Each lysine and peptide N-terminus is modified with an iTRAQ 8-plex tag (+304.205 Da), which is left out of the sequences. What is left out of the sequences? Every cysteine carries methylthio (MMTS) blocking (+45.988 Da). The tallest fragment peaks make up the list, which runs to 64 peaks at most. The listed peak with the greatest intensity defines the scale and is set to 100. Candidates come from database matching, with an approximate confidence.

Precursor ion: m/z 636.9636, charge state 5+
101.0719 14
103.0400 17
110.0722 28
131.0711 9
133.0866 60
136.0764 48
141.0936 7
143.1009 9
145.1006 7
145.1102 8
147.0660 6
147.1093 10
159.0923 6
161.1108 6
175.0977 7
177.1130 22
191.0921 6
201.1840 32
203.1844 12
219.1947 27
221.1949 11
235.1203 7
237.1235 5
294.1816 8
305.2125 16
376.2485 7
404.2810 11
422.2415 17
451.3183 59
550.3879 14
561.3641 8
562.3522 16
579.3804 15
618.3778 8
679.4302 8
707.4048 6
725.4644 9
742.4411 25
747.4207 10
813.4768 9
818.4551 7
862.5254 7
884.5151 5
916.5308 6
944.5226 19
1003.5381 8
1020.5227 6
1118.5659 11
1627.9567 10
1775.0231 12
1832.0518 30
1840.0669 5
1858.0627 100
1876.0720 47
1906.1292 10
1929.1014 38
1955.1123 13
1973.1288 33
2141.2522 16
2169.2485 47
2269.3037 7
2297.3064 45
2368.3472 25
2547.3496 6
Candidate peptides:
1) VLAHHFGKEFTPPVQAAYQK [confident]
Molecular formula: C128[13C]21H230N37[15N]3O36 | Mass error: -6.1 ppm | Explained intensity: 58% | Species: Homo sapiens | Precursor neutral mass: 3179.782 Da | Cleavage: one end was not made by the enzyme
Fragment annotation: b11-18 1858.0627, y1 451.3183, Imm-Y 136.0764, b14 2169.2485, b11 1876.0720, b15 2297.3064, b12 1973.1288, Imm-H 110.0722, y3 742.4411, b16 2368.3472, internal PPVQ 422.2415, tag ion 305.2125, a14 2141.2522, y2-17 562.3522, y2 579.3804, Imm-Q 101.0719, b12-18 1955.1123, b10 1775.0231, b1 404.2810, b9 1627.9567, b4 725.4644, y4 813.4768, internal PPV 294.1816, y2-18 561.3641, b5 862.5254, a15 2269.3037, y5 884.5151

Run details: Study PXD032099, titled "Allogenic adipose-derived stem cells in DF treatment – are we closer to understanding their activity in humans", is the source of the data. The sample was prepared from Homo sapiens. Peptides were generated by digestion with trypsin. Instrument: Q Exactive. Fragment peaks have been charge-reduced to 1+ wherever their charge could be determined.